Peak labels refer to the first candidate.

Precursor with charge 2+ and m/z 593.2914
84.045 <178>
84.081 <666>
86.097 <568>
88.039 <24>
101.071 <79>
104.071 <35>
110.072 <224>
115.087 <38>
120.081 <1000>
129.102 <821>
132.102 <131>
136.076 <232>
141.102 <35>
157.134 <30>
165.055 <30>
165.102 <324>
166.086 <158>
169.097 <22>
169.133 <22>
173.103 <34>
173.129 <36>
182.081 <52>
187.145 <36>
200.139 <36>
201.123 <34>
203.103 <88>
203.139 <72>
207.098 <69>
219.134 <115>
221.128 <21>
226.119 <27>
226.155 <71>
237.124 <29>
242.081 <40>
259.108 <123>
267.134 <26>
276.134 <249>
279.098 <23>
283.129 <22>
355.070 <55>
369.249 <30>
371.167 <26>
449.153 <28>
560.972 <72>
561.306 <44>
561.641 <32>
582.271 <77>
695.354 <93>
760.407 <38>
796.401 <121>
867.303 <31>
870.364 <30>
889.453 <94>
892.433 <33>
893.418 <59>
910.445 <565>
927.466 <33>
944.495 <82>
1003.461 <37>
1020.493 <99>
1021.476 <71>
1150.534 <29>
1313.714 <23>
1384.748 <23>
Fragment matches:
ion	m/z
y1 +F	166.086
y4 +REM	582.271
y5 +I	695.354
y6 +T	796.401
y7 +N	910.445
b2 +FQ	276.134
b6	760.407
b7 +E	889.453
b8 +M	1020.493
y4-NH3^2+	283.129
y7-H2O	892.433
y7-NH3	893.418
y8-NH3	1021.476
b2-NH3	259.108
b8-NH3	1003.461
E-H2O immonium	84.045
L/I immonium	86.097
Q immonium	101.071
F immonium	120.081
ID: FQNTIREMF
Probability: 0.99
Mods: none; Molecular formula: C53H80N14O15S; Precursor error: +2.9 ppm; Intensity explained: 48%; Bond coverage: 7 of 8; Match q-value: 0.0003; Residues the ladder does not order: F1-Q2

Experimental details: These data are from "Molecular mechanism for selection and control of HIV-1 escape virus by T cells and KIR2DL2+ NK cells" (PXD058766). Organisms in this study: Homo sapiens and Human immunodeficiency virus 1. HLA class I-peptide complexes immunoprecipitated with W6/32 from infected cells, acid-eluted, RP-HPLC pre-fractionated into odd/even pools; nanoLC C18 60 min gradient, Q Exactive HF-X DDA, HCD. Sample details: strain: CD4.221-C*12:02; material: B lymphoblastoid cells; treatment: HIV-1 NL4-3 PolV472A infection; genotype: virus Pol V472A mutant; time: 3 days post infection; extract: HLA class I peptides (W6/32 immunoprecipitation); fraction: even fraction pool. The peptides were not produced by a protease digestion step.